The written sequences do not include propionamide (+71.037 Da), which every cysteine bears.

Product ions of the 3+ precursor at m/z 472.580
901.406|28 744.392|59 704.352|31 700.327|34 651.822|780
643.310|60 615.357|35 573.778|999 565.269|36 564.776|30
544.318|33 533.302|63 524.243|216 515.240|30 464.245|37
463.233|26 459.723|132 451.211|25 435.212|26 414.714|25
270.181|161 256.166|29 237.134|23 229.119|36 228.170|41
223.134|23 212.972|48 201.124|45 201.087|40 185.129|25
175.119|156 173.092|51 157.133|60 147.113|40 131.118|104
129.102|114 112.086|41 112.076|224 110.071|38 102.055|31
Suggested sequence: IK[+27.9949]VENTEENRR
Confidence: 80%
Could also be: [+27.9949]-IKVENTEENRR [10%]
Protein's organism: Bos taurus
Precursor neutral mass: 1414.718 Da
Assignments (first sequence):
- 102.055: immonium E
- 112.086: immonium R-NH3
- 175.119: y1
- 185.129: b3^2+
- 201.124: internal-VE-CO
- 223.134: y3^2+
- 228.170: internal-K[+27.9949]V-CO
- 229.119: internal-VE
- 256.166: internal-K[+27.9949]V
- 270.181: b2
- 451.211: y7-NH3^2+
- 459.723: y7^2+
- 515.240: y8-H2O^2+
- 524.243: y8^2+
- 564.776: y9-H2O^2+
- 565.269: y9-NH3^2+
- 573.778: y9^2+
- 643.310: y10-NH3^2+
- 651.822: y10^2+
- 901.406: y7-NH3

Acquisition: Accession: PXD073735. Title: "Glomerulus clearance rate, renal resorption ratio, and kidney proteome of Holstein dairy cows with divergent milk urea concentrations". The sample was sourced from Bos taurus. Experimental condition: strain: German Holstein; material: kidney cortex and medulla; medium: total mixed ration, 15% crude protein. Digestion: trypsin. Data were collected on Q Exactive HF.